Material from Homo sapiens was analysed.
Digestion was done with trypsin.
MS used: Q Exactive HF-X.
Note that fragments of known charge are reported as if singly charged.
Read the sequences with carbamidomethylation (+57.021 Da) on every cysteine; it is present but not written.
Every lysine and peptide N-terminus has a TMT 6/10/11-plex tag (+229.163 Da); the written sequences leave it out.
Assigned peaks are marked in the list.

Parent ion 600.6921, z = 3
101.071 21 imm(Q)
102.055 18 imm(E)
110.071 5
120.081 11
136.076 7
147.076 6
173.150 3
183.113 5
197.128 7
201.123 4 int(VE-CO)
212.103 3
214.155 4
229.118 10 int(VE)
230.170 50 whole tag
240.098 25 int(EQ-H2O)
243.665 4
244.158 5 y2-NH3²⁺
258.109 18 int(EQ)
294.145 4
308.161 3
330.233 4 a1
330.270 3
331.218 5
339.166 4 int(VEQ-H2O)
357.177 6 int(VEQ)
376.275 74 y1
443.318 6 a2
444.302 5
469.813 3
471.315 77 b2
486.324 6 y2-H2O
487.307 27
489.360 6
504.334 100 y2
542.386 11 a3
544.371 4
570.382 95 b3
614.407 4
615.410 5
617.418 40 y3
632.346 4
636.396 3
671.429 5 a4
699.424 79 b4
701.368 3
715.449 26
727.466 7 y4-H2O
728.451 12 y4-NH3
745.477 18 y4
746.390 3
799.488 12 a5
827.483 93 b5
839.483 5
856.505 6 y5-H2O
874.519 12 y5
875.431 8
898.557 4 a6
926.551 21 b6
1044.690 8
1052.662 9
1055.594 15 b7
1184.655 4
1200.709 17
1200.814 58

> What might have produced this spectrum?
1. QLVEQVEQIQK, probability 85%

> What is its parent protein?
Transmembrane emp24 domain-containing protein 9 (TMED9, Q9BVK6), residues 170 to 180.

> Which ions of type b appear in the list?
b2, b3, b4, b5, b6 and b7.